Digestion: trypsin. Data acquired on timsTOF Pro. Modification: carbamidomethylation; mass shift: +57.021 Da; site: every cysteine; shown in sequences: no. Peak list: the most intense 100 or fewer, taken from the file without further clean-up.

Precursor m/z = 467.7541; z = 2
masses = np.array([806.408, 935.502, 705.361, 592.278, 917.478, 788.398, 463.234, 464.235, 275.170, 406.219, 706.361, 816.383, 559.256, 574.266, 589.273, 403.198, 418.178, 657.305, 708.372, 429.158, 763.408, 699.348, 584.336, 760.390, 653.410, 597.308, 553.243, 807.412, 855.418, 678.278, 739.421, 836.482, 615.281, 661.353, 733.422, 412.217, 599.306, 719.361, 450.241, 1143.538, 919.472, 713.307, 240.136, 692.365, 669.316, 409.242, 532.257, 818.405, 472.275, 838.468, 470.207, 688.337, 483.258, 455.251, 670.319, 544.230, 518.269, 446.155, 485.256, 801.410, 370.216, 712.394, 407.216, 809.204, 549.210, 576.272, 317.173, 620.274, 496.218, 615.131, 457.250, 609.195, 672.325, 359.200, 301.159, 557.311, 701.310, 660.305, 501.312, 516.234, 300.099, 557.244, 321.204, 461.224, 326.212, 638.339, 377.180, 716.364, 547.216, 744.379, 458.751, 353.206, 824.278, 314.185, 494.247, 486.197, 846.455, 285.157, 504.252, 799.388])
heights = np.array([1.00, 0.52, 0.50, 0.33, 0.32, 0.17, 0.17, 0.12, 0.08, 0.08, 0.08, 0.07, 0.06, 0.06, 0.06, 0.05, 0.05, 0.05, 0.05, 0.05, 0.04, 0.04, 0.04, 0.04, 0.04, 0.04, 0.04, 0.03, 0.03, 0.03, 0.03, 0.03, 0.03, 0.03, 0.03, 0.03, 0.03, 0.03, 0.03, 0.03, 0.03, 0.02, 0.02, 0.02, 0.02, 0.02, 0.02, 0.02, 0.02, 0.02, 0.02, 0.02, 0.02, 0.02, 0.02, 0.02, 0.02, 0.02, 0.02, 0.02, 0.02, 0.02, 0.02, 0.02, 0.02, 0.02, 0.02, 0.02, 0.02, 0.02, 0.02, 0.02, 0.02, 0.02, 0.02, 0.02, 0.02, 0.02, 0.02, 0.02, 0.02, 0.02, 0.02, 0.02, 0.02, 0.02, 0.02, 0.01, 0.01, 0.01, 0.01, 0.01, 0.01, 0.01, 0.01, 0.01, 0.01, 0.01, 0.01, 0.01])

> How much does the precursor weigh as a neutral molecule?
The value is 933.494 Da, the product of (m/z − 1.00728) and 2.

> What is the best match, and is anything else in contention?
KTLEGMGAK [high, 99%]

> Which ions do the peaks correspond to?
y3 275.170, b3-NH3 326.212, b4-NH3 455.251, precursor-H2O++ 458.751, y5 463.234, b4 472.275, y6-H2O 574.266, y6 592.278, y7-NH3 688.337, b7-H2O 699.348, y7 705.361, y7 iso1 706.361, b8 788.398, y8 806.408, y8 iso1 807.412

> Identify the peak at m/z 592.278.
For m/z 592.278, the assignment is y6: the last 6 residues (EGMGAK), charge 1+.

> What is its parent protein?
Outer membrane transport energization protein ExbD (SAMN05444388_11112, A0A1M5T6Z3), residues 86 to 94.

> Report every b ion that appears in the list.
b4 and b8.